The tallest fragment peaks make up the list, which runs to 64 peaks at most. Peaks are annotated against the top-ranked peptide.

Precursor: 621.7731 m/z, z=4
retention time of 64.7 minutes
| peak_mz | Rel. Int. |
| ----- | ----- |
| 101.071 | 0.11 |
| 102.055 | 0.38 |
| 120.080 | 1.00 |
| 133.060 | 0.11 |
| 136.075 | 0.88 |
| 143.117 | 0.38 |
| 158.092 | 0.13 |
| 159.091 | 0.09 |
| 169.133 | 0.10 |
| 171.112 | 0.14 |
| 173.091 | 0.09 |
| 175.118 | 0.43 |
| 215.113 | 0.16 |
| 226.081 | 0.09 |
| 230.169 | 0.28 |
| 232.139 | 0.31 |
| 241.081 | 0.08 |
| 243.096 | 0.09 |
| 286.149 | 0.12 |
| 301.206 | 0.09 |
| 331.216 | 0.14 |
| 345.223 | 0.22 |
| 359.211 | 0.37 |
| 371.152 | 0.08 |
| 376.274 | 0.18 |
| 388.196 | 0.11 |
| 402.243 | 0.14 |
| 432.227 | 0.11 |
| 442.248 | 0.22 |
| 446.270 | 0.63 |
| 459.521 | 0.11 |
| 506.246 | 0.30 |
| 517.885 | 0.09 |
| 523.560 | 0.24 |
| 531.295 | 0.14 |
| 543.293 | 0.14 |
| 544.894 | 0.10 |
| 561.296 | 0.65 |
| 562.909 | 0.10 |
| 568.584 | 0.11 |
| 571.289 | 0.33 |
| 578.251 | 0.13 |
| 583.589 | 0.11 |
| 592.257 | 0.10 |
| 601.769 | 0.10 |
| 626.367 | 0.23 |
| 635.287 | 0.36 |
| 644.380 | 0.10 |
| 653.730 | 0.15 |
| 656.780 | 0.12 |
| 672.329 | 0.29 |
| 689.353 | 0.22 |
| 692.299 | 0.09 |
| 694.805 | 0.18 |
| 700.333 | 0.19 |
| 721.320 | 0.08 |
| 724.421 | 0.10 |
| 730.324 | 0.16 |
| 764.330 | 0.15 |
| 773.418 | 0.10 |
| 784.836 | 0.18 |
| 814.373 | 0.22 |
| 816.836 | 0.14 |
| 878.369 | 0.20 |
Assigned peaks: 175.118 y1 +R, 232.139 y2 +G, 345.223 y3 +I, 446.270 y4 +T, 561.296 y5 +D, 689.353 y6 +Q, 694.805 y12++, 730.324 y13++ +A, 359.211 b1 +[TMT6plex]-E, 506.246 b2 +M[Oxidation], 635.287 b3 +E, 764.330 b4 +E, 878.369 b5 +N, 158.092 y1-NH3, 215.113 y2-NH3, 672.329 y6-NH3, 721.320 y13-H2O++, 442.248 b2-CH4SO, 571.289 b3-CH4SO, 700.333 b4-CH4SO, 814.373 b5-CH4SO, 331.216 a1, 143.117 int IG-CO, 171.112 int IG, 101.071 Imm-Q, 102.055 Imm-E, 120.080 Imm-F, 136.075 Imm-Y, 230.169 cleaved tag
Likeliest peptide: [TMT6plex]-EM[Oxidation]EENFALEAANYQDTIGR + a calcium ion in place of two protons (+37.947 Da) (site open)
Estimated confidence: 0.90
From protein: Vimentin (Vim, P20152)
Species: Mus musculus

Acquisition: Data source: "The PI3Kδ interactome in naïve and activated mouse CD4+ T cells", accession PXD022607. The origin of the sample is Mus musculus. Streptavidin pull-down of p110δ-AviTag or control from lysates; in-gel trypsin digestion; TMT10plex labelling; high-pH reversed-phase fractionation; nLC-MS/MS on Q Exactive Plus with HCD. Recorded for this sample: material: CD4+ T cell blasts; extract: streptavidin affinity purification; mixed: p110δ-AviTag vs control pull-down, unstimulated vs TCR-stimulated. The proteins had been digested by trypsin. Acquired on Q Exactive Plus with HCD.